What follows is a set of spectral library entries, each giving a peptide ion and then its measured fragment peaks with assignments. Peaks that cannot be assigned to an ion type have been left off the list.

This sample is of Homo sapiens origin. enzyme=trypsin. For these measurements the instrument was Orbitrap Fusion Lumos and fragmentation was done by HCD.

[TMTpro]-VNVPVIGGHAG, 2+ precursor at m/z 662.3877
(110.0712 100) (imm H);
(284.1349 41) (y3);
(398.1777 27) (y5);
(404.2829 27) (b1);
(518.3258 40) (b2);
(617.3948 100) (b3);
(813.5159 36) (b5);
(1040.6436 23) (b8)
Assignment confidence: very strong

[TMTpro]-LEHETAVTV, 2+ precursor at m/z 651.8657
(110.0712 10) (imm H);
(219.1336 9) (y2);
(407.2249 68) (b4(2+));
(448.7435 100) (b5-H2O(2+));
(457.7488 83) (b5(2+));
(484.2622 65) (b6-H2O(2+));
(493.2673 60) (b6(2+));
(542.8016 7) (b7(2+));
(547.3411 25) (b2);
(584.3201 8) (b8-H2O(2+));
(684.4000 18) (b3);
(813.4426 9) (b4);
(985.5268 6) (b6)
Assignment confidence: very strong

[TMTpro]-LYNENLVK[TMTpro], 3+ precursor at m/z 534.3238
(136.0755 16) (imm Y);
(226.0818 8) (internal NE-H2O);
(244.0925 6) (internal NE);
(278.1130 4) (internal YN);
(305.2140 8) (cleaved tag);
(390.3034 7) (a1);
(418.2986 48) (b1);
(451.3203 100) (y1);
(550.3887 69) (y2);
(553.3669 2) (a2);
(581.3621 37) (b2);
(663.4728 8) (y3);
(667.4102 3) (a3);
(695.4052 43) (b3);
(777.5155 3) (y4);
(796.4529 6) (a4);
(824.4477 37) (b4);
(910.4954 5) (a5);
(921.4650 5) (b5-NH3);
(938.4904 45) (b5);
(1051.5750 4) (b6)
Assignment confidence: very strong

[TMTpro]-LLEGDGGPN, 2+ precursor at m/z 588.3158
(155.0815 5) (internal GP);
(173.0556 2) (internal GD);
(212.1028 5) (y2-H2O);
(213.0867 18) (y2-NH3);
(230.0771 2) (internal GDG);
(230.1133 100) (y2);
(270.1083 4) (y3-NH3);
(287.1348 11) (y3);
(305.2143 5) (cleaved tag);
(344.1563 2) (y4);
(390.3037 8) (a1);
(418.2987 33) (b1);
(503.3882 2) (a2);
(531.3826 27) (b2);
(632.4304 3) (a3);
(660.4252 21) (b3);
(717.4465 6) (b4);
(814.4624 2) (b5-H2O);
(832.4727 21) (b5);
(871.4836 1) (b6-H2O);
(889.4940 22) (b6);
(918.5201 9) (a7);
(928.5046 13) (b7-H2O);
(946.5150 45) (b7)
Assignment confidence: very strong

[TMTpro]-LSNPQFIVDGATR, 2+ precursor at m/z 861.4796
(175.1186 9) (y1);
(305.2140 8) (cleaved tag);
(390.3034 10) (a1);
(404.2247 100) (y4);
(418.2986 26) (b1);
(505.3309 9) (b2);
(519.2517 5) (y5);
(618.3208 5) (y6);
(619.3736 28) (b3);
(731.4040 5) (y7);
(844.4841 9) (b5);
(852.4730 6) (precursor-H2O(2+));
(852.9668 11) (precursor-NH3(2+));
(878.4731 7) (y8);
(991.5523 9) (b6);
(1103.5829 37) (y10);
(1104.6420 5) (b7);
(1217.6255 10) (y11);
(1304.6578 32) (y12);
(1318.7321 16) (b9)
Assignment confidence: very strong